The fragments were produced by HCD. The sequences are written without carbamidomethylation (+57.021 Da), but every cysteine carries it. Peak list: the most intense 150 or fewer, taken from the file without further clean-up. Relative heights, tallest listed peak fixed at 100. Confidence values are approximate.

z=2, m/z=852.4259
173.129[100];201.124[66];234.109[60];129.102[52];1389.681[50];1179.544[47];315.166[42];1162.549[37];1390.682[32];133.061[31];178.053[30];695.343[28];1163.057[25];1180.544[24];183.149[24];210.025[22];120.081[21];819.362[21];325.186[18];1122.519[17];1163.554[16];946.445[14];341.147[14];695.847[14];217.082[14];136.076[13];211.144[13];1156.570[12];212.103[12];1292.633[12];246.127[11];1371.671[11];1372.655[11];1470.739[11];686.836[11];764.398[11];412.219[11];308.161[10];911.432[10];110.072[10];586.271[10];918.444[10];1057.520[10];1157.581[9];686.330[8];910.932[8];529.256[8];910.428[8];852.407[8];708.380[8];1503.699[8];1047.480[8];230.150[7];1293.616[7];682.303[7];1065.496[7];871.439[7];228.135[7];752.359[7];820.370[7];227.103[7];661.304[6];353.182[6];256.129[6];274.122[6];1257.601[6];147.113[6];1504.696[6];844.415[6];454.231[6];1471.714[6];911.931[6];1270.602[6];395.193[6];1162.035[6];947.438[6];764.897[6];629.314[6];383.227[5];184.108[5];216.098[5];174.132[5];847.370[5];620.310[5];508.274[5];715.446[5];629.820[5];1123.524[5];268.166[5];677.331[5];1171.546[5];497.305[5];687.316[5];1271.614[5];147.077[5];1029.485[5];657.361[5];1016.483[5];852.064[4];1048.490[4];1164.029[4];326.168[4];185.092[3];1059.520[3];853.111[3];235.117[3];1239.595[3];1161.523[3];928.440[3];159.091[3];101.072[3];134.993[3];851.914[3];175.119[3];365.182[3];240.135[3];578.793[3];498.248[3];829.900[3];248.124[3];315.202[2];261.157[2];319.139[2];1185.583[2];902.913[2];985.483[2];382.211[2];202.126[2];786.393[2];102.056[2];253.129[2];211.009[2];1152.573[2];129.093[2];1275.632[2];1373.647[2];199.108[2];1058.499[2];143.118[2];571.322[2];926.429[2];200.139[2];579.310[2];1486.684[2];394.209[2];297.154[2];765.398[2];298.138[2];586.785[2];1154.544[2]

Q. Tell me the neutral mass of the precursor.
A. The calculation (m/z − 1.00728) × 2 returns 1702.837 Da.

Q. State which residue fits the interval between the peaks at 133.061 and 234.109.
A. Measured gap 101.048 versus residue mass 101.048: a match to threonine (T).

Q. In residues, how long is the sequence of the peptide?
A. The peptide has 16 residues.

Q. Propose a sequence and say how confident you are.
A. SINPLGGFVHYGEVTN (prob. 99%)

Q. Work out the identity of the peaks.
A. E immonium (102.056); H immonium (110.072); F immonium (120.081); y1+ (133.061); Y immonium (136.076); a2+ (173.129); a2+ M+1 (174.132); PL-CO internal (183.149); NP-CO internal (184.108); IN-CO internal (200.139); b2+ (201.124); b2+ M+1 (202.126); PL internal (211.144); NP internal (212.103); y2-H2O+ (216.098); y2-NH3+ (217.082); IN internal (228.135); y2+ (234.109); PLG internal (268.166); b3-H2O+ (297.154); b3-NH3+ (298.138); b3+ (315.166); INP internal (325.186); NPLG internal (382.211); b4-H2O+ (394.209); b4-NH3+ (395.193); b4+ (412.219); b5-NH3+ (508.274); PLGGFV internal (571.322); b13-H2O++ (677.331); y6+ (682.303); y13-NH3++ (686.836); y13++ (695.343); y13++ M+1 (695.847); y14++ (752.359); b15++ (786.393); y7+ (819.362); y7+ M+1 (820.370); y9-H2O+ (1047.480); y9-H2O+ M+1 (1048.490); y9+ (1065.496); y10+ (1122.519); y10+ M+1 (1123.524); y11-H2O+ (1161.523); y11+ (1179.544); y11+ M+1 (1180.544); y12+ (1292.633); b13+ (1371.671); y13-NH3+ (1372.655); y13-NH3+ M+1 (1373.647); y13+ (1389.681); y13+ M+1 (1390.682); b14+ (1470.739); y14-NH3+ (1486.684)

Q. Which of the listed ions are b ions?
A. b2, b3, b4, b13, b14 and b15.

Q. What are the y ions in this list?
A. y1, y2, y6, y7, y9, y10, y11, y12, y13 and y14.

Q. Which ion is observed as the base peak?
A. m/z 173.129 is due to a2+, that is, the first 2 residues (SI), charge 1+, minus CO.